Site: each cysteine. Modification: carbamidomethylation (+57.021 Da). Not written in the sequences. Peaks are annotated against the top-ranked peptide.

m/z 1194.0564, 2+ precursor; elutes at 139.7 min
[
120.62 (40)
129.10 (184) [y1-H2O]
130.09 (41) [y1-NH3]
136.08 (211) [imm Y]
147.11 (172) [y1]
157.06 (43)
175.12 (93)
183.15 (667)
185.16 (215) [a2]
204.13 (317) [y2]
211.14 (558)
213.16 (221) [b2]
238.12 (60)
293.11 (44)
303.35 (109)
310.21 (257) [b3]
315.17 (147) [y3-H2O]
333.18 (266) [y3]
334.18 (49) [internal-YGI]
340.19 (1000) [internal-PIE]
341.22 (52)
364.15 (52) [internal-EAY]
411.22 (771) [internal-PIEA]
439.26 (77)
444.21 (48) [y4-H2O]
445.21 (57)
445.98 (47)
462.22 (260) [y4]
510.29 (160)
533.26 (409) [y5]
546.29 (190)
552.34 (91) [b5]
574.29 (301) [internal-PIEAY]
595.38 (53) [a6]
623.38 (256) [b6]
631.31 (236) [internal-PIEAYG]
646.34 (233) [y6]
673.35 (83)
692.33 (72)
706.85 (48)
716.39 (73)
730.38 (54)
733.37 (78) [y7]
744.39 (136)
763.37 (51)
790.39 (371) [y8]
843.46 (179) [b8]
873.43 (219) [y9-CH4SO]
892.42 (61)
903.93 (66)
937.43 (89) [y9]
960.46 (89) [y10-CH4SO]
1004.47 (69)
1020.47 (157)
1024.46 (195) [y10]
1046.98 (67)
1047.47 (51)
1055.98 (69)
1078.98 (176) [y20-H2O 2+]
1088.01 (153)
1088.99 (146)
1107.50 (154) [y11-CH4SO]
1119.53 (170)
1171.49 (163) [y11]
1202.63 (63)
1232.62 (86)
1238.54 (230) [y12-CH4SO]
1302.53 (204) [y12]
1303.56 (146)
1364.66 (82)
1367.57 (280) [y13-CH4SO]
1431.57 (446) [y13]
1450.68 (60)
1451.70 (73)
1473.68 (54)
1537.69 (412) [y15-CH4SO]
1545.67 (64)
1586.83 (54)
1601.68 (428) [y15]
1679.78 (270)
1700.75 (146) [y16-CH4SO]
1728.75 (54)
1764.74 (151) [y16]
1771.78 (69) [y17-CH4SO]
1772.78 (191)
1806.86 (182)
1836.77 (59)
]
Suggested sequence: VLPIEAYGIEMM[+15.9949]SM[+15.9949]GSLAEEGK [medium, 80%]; alternatively VLPIEAYGIEM[+15.9949]MSM[+15.9949]GSLAEEGK [very low, 10%]
The doubt is over which residue is modified.
Observed mass: 2386.098 Da

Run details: Experimental condition: organism: microbial mat metagenome (Epsilon- and Gammaproteobacteria); material: filamentous microbial biofilm; setting: shallow-water marine gas vent, about 3 m depth; extract: total protein, Laemmli buffer and urea, in-gel trypsin digest; method: label-free nanoLC-MS/MS, C18, Q Exactive HF, data-dependent acquisition. Enzyme: trypsin.